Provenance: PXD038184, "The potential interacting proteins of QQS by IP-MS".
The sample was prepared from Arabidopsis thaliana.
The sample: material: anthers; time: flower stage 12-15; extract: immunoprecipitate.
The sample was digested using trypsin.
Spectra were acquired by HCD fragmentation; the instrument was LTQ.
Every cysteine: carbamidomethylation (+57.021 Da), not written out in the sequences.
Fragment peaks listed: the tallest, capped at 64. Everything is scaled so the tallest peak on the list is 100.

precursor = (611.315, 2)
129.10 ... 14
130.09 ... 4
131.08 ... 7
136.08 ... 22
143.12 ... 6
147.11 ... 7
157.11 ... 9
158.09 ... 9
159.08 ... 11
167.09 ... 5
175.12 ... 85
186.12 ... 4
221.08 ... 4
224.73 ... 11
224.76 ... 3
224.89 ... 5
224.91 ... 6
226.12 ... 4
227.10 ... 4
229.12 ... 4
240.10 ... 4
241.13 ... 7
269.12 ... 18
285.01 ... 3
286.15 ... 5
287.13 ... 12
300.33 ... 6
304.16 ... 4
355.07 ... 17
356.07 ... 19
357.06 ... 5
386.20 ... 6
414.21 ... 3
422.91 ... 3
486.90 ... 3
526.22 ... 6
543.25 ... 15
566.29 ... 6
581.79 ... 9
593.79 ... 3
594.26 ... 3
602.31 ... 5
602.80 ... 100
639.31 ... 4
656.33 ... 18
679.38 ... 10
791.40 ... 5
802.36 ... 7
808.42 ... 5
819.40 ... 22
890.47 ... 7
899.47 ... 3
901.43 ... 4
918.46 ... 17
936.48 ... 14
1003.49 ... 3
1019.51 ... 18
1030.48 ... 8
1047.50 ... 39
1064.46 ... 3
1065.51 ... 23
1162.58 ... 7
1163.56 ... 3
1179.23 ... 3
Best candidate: REQEIYVER (almost certain, 99%)
Modifications: none | Molecular formula: C52H84N16O18 | Theoretical neutral mass: 1220.6149 Da | Intensity explained: 72% | Specificity: one end was not made by the enzyme | Order not fixed by the main ion series: none
Identified fragments: immonium Y 136.08; y1-H2O 157.11; y1-NH3 158.09; y1 175.12; VE internal 229.12; b2-NH3 269.12; b2 286.15; y2-NH3 287.13; y2 304.16; y3-NH3 386.20; b3 414.21; b4-NH3 526.22; b4 543.25; y4 566.29; p-H2O²⁺ 602.31; p-NH3²⁺ 602.80; b5-NH3 639.31; b5 656.33; y5 679.38; y6-NH3 791.40; b6-NH3 802.36; y6 808.42; b6 819.40; a7 890.47; b7-NH3 901.43; b7 918.46; y7 936.48; a8 1019.51; b8-NH3 1030.48; b8 1047.50; y8 1065.51